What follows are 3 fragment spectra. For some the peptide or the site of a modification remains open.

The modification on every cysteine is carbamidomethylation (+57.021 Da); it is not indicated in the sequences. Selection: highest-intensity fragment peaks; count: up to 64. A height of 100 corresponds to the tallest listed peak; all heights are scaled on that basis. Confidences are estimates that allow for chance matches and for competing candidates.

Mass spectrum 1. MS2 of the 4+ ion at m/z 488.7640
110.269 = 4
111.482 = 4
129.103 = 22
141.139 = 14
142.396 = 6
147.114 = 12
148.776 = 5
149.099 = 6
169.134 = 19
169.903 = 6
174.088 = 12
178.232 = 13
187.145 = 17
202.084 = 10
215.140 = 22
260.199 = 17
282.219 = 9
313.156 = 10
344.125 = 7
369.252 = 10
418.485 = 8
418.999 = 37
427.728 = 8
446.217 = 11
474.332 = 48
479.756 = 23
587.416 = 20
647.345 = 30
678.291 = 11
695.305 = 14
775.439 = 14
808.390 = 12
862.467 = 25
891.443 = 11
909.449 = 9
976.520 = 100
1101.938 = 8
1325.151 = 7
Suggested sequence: NSKYN[+0.9840]SLTINNDITLLK
How sure: 75%
Alternatives: N[+0.9840]SKYNSLTINNDITLLK (20%)
Positional isomers that this scan does not fully resolve.
Fragment assignments, assuming the first:
y1-H2O 129.10
y1 147.11
a2 174.09
y3(2+) 187.15
b2 202.08
y2 260.20
b3-NH3 313.16
internal NND 344.13
b8-H2O(2+) 446.22
y4 474.33
y5 587.42
b6 695.31
b7 808.39

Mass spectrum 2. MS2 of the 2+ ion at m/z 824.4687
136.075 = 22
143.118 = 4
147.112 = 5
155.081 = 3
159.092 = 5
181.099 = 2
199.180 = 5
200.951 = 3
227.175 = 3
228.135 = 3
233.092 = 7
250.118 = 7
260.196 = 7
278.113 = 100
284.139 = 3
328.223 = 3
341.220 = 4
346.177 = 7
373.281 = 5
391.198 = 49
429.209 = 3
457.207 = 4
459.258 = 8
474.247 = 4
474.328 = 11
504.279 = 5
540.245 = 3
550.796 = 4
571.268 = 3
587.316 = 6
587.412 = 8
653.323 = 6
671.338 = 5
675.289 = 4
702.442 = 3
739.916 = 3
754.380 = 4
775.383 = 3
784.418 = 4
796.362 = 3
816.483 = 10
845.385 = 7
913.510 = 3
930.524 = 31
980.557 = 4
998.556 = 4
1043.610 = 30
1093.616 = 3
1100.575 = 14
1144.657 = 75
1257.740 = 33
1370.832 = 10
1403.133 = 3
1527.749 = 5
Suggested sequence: YNLLTINNDITLLK
How sure: 75%
Fragment assignments:
Y immonium 136.08
y1 147.11
internal LL-CO 199.18
internal LL 227.18
internal NL 228.14
a2 250.12
y2 260.20
b2 278.11
internal LLT 328.22
internal NLL 341.22
y3 373.28
b3 391.20
internal INND 457.21
y4 474.33
b4 504.28
b5-H2O 587.32
y5 587.41
y6 702.44
y7 816.48
y8 930.52
y9 1043.61
y10 1144.66
y11 1257.74
y12 1370.83

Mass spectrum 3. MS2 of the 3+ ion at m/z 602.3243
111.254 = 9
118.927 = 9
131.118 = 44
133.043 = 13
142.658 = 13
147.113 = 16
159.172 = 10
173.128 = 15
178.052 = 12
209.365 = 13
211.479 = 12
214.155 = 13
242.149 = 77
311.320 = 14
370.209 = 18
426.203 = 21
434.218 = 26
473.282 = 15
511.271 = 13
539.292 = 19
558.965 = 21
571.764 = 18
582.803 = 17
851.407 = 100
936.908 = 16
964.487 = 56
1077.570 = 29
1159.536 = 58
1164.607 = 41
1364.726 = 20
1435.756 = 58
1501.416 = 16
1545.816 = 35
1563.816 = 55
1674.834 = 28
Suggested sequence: LQQASLSLLSNTNCKK
How sure: 75%
Fragment assignments:
C(cam) immonium 133.04
y1 147.11
a2 214.16
b2 242.15
b3 370.21
y7(2+) 426.20
y9(2+) 539.29
y10(2+) 582.80
y7 851.41
y8 964.49
y9 1077.57
y10 1164.61
y12 1364.73
y13 1435.76
y14-H2O 1545.82
y14 1563.82
y15-NH3 1674.83

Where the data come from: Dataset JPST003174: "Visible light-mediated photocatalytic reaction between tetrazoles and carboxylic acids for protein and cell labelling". Digestion was done with trypsin. The technique used to fragment the peptides was HCD.